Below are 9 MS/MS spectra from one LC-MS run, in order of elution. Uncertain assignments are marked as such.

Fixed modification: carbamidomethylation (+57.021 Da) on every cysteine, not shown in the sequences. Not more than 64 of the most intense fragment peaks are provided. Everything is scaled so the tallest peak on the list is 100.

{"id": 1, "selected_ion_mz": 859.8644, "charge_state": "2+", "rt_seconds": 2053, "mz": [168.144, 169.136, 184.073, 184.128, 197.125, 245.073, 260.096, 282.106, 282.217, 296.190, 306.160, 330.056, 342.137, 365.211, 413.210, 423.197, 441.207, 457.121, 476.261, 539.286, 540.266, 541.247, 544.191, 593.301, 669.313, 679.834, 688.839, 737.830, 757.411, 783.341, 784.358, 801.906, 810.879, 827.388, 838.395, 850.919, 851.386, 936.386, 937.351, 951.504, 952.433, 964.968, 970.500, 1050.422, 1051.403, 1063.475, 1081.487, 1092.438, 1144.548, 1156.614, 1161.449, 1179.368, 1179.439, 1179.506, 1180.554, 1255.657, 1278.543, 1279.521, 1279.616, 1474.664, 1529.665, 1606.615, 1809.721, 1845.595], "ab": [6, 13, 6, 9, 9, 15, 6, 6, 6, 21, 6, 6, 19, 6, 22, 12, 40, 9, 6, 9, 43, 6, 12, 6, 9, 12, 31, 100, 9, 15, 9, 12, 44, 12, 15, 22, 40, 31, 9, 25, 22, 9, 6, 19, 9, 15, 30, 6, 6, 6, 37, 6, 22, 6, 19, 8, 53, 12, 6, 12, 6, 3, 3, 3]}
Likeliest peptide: DEPVVENGSTFSET(ph)K - 80%; else DEPVVENGSTFS(ph)ETK - 15%
These differ only in where the modification sits.
Assigned peaks (top candidate): {"b2+": 245.073, "b3+": 342.137, "b4-H2O+": 423.197, "b4+": 441.207, "int. PVVEN": 539.286, "b5+": 540.266, "y10-H3PO4++": 541.247, "y4+": 544.191, "y5-H3PO4+": 593.301, "b6+": 669.313, "y13-H3PO4++": 688.839, "y13++": 737.830, "b7+": 783.341, "precursor-H3PO4++": 810.879, "y8-H3PO4+": 838.395, "y8+": 936.386, "y9-H3PO4+": 952.433, "y9+": 1050.422, "y10-H3PO4+": 1081.487, "y10-H2O+": 1161.449, "y10+": 1179.439, "y11-H3PO4+": 1180.554, "y11+": 1278.543, "y12-H3PO4+": 1279.616, "y13+": 1474.664}

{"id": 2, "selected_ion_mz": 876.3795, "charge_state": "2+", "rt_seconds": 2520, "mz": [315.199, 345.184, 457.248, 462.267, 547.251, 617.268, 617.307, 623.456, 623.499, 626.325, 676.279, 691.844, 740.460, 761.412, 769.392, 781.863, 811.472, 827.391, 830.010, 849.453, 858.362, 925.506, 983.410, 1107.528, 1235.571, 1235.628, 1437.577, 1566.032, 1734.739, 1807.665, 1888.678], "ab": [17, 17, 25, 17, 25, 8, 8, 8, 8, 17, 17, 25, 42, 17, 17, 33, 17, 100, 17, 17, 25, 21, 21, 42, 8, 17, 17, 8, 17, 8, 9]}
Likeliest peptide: S(ph)DSFKEETATNFPAK - 60%; else SDS(ph)FKEETATNFPAK - 30%
These differ only in where the modification sits.
Assigned peaks (top candidate): {"y3+": 315.199, "y4+": 462.267, "b5-H3PO4+": 547.251, "y12++": 691.844, "precursor-H3PO4++": 827.391, "y8+": 849.453, "y10+": 1107.528, "y11+": 1235.628, "b12+": 1437.577}

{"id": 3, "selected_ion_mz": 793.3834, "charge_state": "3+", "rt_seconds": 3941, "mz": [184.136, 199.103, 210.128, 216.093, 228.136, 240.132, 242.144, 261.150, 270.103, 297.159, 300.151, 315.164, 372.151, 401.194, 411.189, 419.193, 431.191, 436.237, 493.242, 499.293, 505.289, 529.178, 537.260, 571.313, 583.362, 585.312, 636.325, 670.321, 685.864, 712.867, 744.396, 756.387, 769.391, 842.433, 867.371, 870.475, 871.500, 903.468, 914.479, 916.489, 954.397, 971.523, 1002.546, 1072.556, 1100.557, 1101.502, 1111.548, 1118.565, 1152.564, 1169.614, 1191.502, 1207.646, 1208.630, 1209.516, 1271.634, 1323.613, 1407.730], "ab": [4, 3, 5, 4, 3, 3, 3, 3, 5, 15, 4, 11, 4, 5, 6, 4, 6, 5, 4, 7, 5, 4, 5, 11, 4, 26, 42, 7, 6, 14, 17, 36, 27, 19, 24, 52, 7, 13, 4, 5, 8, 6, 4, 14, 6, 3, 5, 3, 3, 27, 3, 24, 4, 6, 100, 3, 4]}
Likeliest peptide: S(ph)LTM(ox)PAAVSPGTPTTPTTPTTPR - 75%; else SLT(ph)M(ox)PAAVSPGTPTTPTTPTTPR - 15%
These differ only in where the modification sits.
Assigned peaks (top candidate): {"int. PAA": 240.132, "b4-H3PO4+": 431.191, "b4+": 529.178, "y5+": 571.313, "y11++": 585.312, "b7-H3PO4+": 670.321, "y14++": 712.867, "y15++": 756.387, "b8-H3PO4+": 769.391, "b8+": 867.371, "y8+": 870.475, "y19-H2O++": 916.489, "b9+": 954.397, "y9+": 971.523, "y10+": 1072.556, "b12-H3PO4+": 1111.548, "y11+": 1169.614, "b12-H2O+": 1191.502, "b12+": 1209.516, "y14-NH3+": 1407.730}

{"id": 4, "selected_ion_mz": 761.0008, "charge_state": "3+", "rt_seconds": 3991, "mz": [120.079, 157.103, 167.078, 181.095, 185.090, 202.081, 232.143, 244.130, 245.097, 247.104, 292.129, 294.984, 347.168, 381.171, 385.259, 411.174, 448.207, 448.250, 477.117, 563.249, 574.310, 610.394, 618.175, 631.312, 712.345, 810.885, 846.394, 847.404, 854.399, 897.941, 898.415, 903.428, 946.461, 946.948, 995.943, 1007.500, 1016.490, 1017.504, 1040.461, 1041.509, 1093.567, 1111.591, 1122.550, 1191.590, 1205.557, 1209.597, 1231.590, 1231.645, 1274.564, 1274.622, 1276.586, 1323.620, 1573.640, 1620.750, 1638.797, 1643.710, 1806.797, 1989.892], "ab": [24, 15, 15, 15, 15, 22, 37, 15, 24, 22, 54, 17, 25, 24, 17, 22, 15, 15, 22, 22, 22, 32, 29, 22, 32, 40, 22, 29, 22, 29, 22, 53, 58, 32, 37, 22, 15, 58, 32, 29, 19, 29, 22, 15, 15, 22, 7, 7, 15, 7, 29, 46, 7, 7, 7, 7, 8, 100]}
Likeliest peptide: SGFPSSPSVDS(ph)LHGASNGVADGR - 55%; else SGFPSSPS(ph)VDSLHGASNGVADGR - 35%
These differ only in where the modification sits.
Assigned peaks (top candidate): {"immonium F": 120.079, "y2+": 232.143, "b3+": 292.129, "y3+": 347.168, "b6+": 563.249, "y17-H3PO4++": 810.885, "b9+": 846.394, "y18-H3PO4++": 854.399, "y10+": 903.428, "y20-H3PO4++": 946.461, "y17-H3PO4+": 1620.750, "y20+": 1989.892}

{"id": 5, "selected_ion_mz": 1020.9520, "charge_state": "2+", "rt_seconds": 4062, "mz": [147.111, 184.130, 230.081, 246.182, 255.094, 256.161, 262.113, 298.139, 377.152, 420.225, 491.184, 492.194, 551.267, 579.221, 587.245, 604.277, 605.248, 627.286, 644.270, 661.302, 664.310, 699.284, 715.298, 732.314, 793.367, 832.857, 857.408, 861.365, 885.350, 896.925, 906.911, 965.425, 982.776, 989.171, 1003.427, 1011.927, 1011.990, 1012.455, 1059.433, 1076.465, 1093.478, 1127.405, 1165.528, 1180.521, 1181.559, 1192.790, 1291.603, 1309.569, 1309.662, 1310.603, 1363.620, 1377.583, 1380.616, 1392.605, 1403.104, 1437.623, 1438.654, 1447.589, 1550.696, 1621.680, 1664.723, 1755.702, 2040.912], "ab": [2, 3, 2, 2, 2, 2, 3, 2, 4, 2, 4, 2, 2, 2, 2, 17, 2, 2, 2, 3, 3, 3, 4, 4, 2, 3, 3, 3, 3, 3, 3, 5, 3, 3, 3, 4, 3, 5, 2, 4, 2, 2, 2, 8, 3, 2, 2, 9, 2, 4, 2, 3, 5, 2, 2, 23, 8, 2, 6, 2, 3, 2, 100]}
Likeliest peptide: DNFNLGAESQTAEEDSSVK - 99%
PTMs: none
Assigned peaks: {"y1+": 147.111, "b2+": 230.081, "y2+": 246.182, "b3+": 377.152, "b4+": 491.184, "b5-NH3+": 587.245, "b5+": 604.277, "b6-NH3+": 644.270, "b6+": 661.302, "y6+": 664.310, "b7-NH3+": 715.298, "y7+": 793.367, "b8+": 861.365, "y9+": 965.425, "precursor-NH3++": 1012.455, "b10-NH3+": 1059.433, "b10+": 1076.465, "y11+": 1180.521, "y12+": 1309.569, "b13+": 1377.583, "y13+": 1380.616, "y14+": 1437.623, "y15+": 1550.696, "b15+": 1621.680}

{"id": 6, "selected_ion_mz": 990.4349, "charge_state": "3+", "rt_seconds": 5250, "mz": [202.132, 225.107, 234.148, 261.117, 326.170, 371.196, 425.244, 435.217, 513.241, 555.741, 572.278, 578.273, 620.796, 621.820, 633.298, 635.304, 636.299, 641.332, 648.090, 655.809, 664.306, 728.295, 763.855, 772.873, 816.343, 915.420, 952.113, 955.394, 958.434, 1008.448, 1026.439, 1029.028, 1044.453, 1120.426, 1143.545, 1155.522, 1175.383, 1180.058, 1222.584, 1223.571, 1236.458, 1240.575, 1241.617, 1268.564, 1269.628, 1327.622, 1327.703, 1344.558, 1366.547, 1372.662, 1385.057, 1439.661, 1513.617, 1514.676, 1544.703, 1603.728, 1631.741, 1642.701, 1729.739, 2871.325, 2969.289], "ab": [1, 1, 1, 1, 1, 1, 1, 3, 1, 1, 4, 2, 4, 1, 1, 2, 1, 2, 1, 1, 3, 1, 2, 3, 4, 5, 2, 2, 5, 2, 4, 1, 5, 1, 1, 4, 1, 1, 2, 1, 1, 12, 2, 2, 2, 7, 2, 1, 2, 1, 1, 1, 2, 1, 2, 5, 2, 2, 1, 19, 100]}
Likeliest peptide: SLS(ph)ENDAGRNELFESPVEVEDHNSSK - 50%; else S(ph)LSENDAGRNELFESPVEVEDHNSSK - 50%
These differ only in where the modification sits.
Assigned peaks (top candidate): {"y2+": 234.148, "int. PVE": 326.170, "int. PVEV": 425.244, "y4+": 435.217, "b5-H3PO4+": 513.241, "y5+": 572.278, "y11++": 620.796, "y12-NH3++": 655.809, "y12++": 664.306, "y7+": 816.343, "y8+": 915.420, "y9-H2O+": 1026.439, "y9+": 1044.453, "y10+": 1143.545, "b11-H3PO4+": 1155.522, "y21++": 1180.058, "y11-H2O+": 1222.584, "y11-NH3+": 1223.571, "b11-NH3+": 1236.458, "y11+": 1240.575, "b12-H3PO4+": 1268.564, "y12+": 1327.622, "b12+": 1366.547, "b13+": 1513.617, "b14-H3PO4+": 1544.703, "y14+": 1603.728, "b15-H3PO4+": 1631.741, "b14+": 1642.701, "b15+": 1729.739, "precursor+": 2969.289}

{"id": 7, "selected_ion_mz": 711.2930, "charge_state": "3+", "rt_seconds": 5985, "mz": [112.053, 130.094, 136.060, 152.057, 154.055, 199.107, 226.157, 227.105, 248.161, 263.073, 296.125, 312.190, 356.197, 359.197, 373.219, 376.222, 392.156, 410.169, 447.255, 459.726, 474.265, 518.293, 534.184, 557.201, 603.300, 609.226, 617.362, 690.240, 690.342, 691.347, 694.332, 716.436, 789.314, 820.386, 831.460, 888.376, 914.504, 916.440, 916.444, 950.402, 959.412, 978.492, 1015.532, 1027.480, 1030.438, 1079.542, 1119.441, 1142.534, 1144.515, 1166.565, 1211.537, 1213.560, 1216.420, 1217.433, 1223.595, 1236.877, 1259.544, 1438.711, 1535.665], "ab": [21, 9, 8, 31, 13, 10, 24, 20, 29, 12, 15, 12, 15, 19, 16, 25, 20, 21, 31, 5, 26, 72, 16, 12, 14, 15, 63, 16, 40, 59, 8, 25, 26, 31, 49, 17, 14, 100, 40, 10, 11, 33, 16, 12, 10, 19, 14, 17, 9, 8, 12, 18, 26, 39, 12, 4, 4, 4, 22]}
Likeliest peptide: SM(ox)DM(ox)TPKS(ph)PEPESETPTR - 45%; else S(ph)M(ox)DM(ox)TPKSPEPESETPTR - 25%; else SM(ox)DM(ox)T(ph)PKSPEPESETPTR - 20%
These differ only in where the modification sits.
Assigned peaks (top candidate): {"y3-NH3+": 356.197, "y3+": 373.219, "y4+": 474.265, "b5-CH4SO+": 534.184, "y5+": 603.300, "y6+": 690.342, "y8+": 916.440, "y9-H2O+": 1027.480, "y10+": 1142.534, "y11-H3PO4+": 1211.537, "b10+": 1216.420}

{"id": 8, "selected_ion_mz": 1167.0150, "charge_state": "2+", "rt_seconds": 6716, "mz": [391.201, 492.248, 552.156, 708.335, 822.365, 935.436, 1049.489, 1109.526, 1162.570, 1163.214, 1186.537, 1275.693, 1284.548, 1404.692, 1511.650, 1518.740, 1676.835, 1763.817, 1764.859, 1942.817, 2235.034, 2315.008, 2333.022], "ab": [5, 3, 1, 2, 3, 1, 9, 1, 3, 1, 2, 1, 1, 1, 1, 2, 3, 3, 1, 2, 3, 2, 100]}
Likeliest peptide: S(ph)SDSLSGTNELLNINSETPM(ox)K - 40%; else SSDS(ph)LSGTNELLNINSETPM(ox)K - 25%; else SS(ph)DSLSGTNELLNINSETPM(ox)K - 25%; else SSDSLS(ph)GTNELLNINSETPM(ox)K - 5%
These differ only in where the modification sits.
Assigned peaks (top candidate): {"y3+": 391.201, "y4+": 492.248, "y6+": 708.335, "y7+": 822.365, "y8+": 935.436, "y9+": 1049.489, "y10+": 1162.570, "b12-H3PO4+": 1186.537, "b12+": 1284.548, "y12+": 1404.692, "b14+": 1511.650, "y13+": 1518.740, "y15+": 1676.835, "y16+": 1763.817, "b18+": 1942.817, "precursor+": 2333.022}

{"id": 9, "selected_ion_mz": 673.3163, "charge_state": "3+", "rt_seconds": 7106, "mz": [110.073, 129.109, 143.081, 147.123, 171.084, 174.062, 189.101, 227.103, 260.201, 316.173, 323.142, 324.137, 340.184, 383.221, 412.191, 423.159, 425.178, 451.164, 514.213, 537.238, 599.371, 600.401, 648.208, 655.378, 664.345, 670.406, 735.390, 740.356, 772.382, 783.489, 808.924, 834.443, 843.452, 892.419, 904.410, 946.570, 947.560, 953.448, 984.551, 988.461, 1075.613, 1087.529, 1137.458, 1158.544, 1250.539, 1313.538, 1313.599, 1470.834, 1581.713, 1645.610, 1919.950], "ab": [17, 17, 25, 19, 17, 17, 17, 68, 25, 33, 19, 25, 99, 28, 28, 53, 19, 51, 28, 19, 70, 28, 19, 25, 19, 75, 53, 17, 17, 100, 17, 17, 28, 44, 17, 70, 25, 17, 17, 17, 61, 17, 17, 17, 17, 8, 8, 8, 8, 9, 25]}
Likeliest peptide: S(ph)M(ox)SFVGTHEYLAPEIIK - 65%; else SM(ox)S(ph)FVGTHEYLAPEIIK - 35%
These differ only in where the modification sits.
Assigned peaks (top candidate): {"immonium H": 110.073, "int. PE": 227.103, "y2+": 260.201, "int. PEI": 340.184, "b4-H3PO4+": 451.164, "y5+": 599.371, "b5+": 648.208, "y6+": 670.406, "y13++": 735.390, "y7+": 783.489, "y14++": 808.924, "y15-H2O++": 843.452, "y8+": 946.570, "y9+": 1075.613, "b10-H3PO4+": 1137.458, "b11-H3PO4+": 1250.539}

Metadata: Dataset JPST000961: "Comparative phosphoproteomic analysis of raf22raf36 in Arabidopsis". Source organism: Arabidopsis thaliana. Phosphopeptide-enriched protein digests from Arabidopsis plants analysed by LC-MS/MS on a TripleTOF 5600. Digested with trypsin. Data were collected on TripleTOF 5600.